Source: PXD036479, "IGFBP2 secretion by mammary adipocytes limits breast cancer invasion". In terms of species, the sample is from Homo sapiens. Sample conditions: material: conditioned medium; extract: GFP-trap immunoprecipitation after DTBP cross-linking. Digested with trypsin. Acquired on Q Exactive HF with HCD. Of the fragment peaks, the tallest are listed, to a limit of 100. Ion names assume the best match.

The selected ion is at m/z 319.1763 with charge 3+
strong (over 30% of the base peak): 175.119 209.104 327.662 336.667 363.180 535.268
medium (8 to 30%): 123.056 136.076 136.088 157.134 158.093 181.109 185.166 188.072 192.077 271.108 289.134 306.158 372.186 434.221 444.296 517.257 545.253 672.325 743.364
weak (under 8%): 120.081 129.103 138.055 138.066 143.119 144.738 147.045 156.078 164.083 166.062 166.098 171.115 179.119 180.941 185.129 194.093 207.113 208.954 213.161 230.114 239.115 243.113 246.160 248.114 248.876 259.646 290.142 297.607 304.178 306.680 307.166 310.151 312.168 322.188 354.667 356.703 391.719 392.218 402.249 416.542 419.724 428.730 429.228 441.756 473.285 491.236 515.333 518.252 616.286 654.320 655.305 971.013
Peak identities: 175.119: y1 +R | 306.158: y2 +M | 434.221: y3 +Q | 535.268: y4 +T | 672.325: y5 +H | 336.667: y5²⁺ | 743.364: y6 +A | 372.186: y6²⁺ | 428.730: y7²⁺ +I | 213.161: b2 +VI | 158.093: y1-NH3 | 289.134: y2-NH3 | 517.257: y4-H2O | 654.320: y5-H2O | 655.305: y5-NH3 | 327.662: y5-H2O²⁺ | 363.180: y6-H2O²⁺ | 419.724: y7-H2O²⁺ | 185.166: a2 | 157.134: int(IA-CO) | 181.109: int(AH-CO) | 185.129: int(IA) | 209.104: int(AH) | 230.114: int(TQ) | 239.115: int(HT) | 310.151: int(AHT) | 322.188: int(IAH) | 429.228: y7²⁺+i
Possible peptides:
- VIAHTQMR, confident
Elemental formula: C40H70N14O11S; Calculated monoisotopic mass: 954.5069 Da; Precursor mass error: +0.2 ppm; Intensity explained: 67%; Bond coverage: 7 of 7; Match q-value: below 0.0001; Protein's organism: Homo sapiens; Precursor neutral mass: 954.507 Da; Order taken from the database: none